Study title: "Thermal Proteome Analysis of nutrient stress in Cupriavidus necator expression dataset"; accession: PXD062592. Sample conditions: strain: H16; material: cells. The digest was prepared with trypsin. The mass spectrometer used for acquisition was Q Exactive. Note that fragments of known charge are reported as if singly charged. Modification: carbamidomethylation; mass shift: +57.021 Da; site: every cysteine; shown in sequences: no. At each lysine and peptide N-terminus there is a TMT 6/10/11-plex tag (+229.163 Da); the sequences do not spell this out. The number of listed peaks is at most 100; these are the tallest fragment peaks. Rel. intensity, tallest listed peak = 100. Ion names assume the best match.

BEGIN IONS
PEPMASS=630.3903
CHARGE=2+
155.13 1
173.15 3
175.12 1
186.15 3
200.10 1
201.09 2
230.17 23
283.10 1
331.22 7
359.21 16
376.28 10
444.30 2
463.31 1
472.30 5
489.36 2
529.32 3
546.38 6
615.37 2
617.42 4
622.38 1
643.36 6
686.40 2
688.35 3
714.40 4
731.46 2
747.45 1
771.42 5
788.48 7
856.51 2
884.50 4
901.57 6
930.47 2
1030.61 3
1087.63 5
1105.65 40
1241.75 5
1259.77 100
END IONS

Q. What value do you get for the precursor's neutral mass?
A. The m/z less the proton mass (1.00728), all multiplied by 2, is 1258.766 Da.

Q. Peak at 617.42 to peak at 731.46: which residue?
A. Gap: 114.04 | Match: asparagine (N) | Residue mass: 114.04

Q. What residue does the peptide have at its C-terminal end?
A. K = lysine.

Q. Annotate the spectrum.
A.
ion	m/z
y1+ +K	376.28
y2+ +L	489.36
y3+ +G	546.38
y4+ +A	617.42
y5+ +N	731.46
y6+ +G	788.48
y7+ +L	901.57
b1+ +E	359.21
b2+ +L	472.30
b3+ +G	529.32
b4+ +N	643.36
b5+ +A	714.40
b6+ +G	771.42
b7+ +L	884.50
a1+	331.22
a2+	444.30
a4+	615.37
a5+	686.40
a7+	856.51
precursor+	1259.77
tag ion	230.17

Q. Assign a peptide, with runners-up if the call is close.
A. {"ELGNAGLK": "99%"}

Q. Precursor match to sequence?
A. Error in ppm: +0.8 (calculated m/z 630.3898).

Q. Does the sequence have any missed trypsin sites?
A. There are none.